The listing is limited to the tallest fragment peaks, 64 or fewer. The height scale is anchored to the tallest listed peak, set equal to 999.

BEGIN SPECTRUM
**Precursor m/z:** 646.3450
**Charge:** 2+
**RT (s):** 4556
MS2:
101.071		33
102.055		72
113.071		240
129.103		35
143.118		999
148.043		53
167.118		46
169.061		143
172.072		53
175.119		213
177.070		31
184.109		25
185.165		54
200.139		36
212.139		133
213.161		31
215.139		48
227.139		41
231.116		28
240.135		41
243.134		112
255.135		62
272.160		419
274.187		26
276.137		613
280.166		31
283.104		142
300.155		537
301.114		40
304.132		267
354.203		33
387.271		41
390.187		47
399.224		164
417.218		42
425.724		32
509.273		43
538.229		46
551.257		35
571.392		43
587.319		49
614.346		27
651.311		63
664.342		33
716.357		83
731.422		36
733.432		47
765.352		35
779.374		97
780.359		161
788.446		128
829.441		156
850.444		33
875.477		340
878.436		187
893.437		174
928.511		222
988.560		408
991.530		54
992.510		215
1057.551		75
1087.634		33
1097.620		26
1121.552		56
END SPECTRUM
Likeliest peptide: [Carbamidomethyl]-M[Oxidation]VLSGC[Carbamidomethyl]AIIVR
Assignment confidence: fairly confident
Modified residues: carbamidomethylation on the N-terminus, oxidation on M1 and carbamidomethylation on C6 | Elemental formula: C54H98N16O16S2 | Calculated monoisotopic mass: 1290.6788 Da | Error: -2.6 ppm | Matched intensity: 29% | From protein: Staphylococcal nuclease domain-containing protein 1 (SND1, Q7KZF4) | Position in protein: 26-36 | Species: Homo sapiens | Order not shown by the fragments: A7-I8
Fragment ions: y1 = 175.119; a1 = 177.070; b2-CH4SO = 240.135; y2 = 274.187; a2 = 276.137; b2 = 304.132; y3 = 387.271; b3 = 417.218; y5 = 571.392; precursor-CH4SO²⁺ = 614.346; y6 = 731.422; y7 = 788.446; y8 = 875.477; y9 = 988.560; y10 = 1087.634

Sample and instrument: The sample was taken from Homo sapiens. The study maps RNA-binding proteins (the RBPome) of primary T helper cells by UV crosslinking followed by oligo-dT RNA interactome capture and orthogonal organic phase separation. This human RNA interactome capture subset compares UV-crosslinked with non-crosslinked CD4+ T cell blasts cultured under TH0 conditions from separate donors, plus one induced regulatory T cell sample. Recorded for this sample: material: induced regulatory CD4+ T cells; treatment: UV crosslinking; extract: oligo-dT RNA interactome capture eluate, RNase treated. Protease for the digest: trypsin. Mass spectrometer: Q Exactive HF. Fragmentation method: HCD.